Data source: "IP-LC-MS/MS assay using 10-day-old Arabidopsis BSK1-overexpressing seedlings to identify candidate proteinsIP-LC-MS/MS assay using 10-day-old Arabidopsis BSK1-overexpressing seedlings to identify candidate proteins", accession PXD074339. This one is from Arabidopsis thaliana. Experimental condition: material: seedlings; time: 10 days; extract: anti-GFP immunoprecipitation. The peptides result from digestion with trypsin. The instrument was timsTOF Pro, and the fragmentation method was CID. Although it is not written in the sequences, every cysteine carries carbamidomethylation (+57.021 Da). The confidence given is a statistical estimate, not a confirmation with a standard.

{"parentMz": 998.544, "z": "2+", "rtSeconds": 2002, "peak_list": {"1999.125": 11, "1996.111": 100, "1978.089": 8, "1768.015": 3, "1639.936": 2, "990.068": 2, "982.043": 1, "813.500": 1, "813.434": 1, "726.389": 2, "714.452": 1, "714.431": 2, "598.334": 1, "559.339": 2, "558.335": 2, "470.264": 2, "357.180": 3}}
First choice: no reliable match
Measured neutral mass: 1995.073 Da